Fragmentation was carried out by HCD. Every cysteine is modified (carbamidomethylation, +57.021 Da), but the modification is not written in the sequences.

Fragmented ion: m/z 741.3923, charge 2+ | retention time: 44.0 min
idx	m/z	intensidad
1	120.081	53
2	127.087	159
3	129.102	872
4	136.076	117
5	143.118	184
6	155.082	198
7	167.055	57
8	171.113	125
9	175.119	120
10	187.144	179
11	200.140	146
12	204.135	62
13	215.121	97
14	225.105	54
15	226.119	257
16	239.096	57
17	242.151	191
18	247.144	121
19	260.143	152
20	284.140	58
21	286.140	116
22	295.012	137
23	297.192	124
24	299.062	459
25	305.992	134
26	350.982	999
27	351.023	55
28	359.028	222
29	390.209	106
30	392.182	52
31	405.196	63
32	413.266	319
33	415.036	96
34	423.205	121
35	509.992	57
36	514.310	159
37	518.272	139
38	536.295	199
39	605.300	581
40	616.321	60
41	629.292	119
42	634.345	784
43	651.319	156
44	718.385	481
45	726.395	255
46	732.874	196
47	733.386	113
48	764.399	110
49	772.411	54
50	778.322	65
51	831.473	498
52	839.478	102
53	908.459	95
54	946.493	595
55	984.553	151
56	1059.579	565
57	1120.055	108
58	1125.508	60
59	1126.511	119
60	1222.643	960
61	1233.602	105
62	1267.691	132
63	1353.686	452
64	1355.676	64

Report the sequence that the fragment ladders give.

The precursor ion at m/z 741.3923 carries charge 2+, so its neutral mass is 1480.770 Da.

y-ion ladder, read starting at the C-terminus, from H2O plus a proton (19.018):
y1 175.119: +156.101 = R
y3 390.209: +215.090 = perhaps N + T, or Q + S (order unknown)
y4 518.272: +128.063 = Q
y5 605.300: +87.028 = S
y6 718.385: +113.085 = L/I
y7 831.473: +113.088 = L/I
y8 946.493: +115.020 = D
y9 1059.579: +113.086 = L/I
y10 1222.643: +163.064 = Y
y11 1353.686: +131.043 = M
MH+ exceeds the last y ion by 128.09, corresponding to K

Starting from a proton (1.007), the b series reads from the N-terminus:
b2 260.143: +259.136 = perhaps K + M (order unknown)
b3 423.205: +163.062 = Y
b4 536.295: +113.090 = L/I
b5 651.319: +115.024 = D
b6 764.399: +113.080 = L/I

The steps fix KMYLDLLSQ[gap 215.090]R, where a mass stands for residues that they leave open. L stands for leucine or isoleucine, which have the same mass.

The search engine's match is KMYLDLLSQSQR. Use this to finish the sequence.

215.090 = SQ (calculated 215.091)
Peptide mass: 1480.771 Da (calculated).

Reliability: 0.99
Marked peaks:
mz,ion
1222.643,y10
946.493,y8
605.300,y5
1059.579,y9
831.473,y7
718.385,y6
1353.686,y11
536.295,b4
732.874,prec-NH3++
651.319,b5
260.143,b2
518.272,y4
423.205,b3
175.119,y1
136.076,imm Y
764.399,b6
390.209,y3
405.196,b3-H2O
392.182,internal-YLD